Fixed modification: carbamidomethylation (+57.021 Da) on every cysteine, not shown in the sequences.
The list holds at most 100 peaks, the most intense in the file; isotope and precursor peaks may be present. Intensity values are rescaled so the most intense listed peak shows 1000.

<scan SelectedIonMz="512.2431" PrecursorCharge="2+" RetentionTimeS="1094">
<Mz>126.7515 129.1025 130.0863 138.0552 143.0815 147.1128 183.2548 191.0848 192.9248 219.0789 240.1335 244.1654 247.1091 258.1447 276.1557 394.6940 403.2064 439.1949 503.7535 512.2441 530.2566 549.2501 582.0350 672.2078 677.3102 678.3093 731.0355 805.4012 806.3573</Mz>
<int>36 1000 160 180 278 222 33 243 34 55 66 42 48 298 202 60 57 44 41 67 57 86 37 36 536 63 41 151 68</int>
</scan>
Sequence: SMKGAGTDEK (high)
PTMs: none | Elemental formula: C40H70N12O17S | Theoretical neutral mass: 1022.4703 Da | Explained intensity: 76% | Backbone bonds with an ion: 5 of 9 | Protein: Annexin A6 (ANXA6, P08133) | Protein positions: 611-620 | Observed mass: 1022.472 Da | Order not fixed by the main ion series: S1-M2, G4-A5, G6-D8
Peak annotations:
- y1 +K, 147.1128
- y2 +E, 276.1557
- y5 +GTD, 549.2501
- y7 +GA, 677.3102
- y8 +K, 805.4012
- y8²⁺, 403.2064
- b2 +SM, 219.0789
- b9²⁺, 439.1949
- y1-H2O, 129.1025
- y1-NH3, 130.0863
- y2-H2O, 258.1447
- y8-NH3²⁺, 394.6940
- a2, 191.0848
- precursor²⁺, 512.2441
- y7 iso1, 678.3093

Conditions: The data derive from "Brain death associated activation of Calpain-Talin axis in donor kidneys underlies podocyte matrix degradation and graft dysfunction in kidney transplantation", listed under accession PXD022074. Species of origin: Homo sapiens. Sample details: run type: fraction series; material: kidney cortex biopsy, pooled; fraction: gel slice 10. enzyme=trypsin. Analysis was carried out on Q Exactive HF.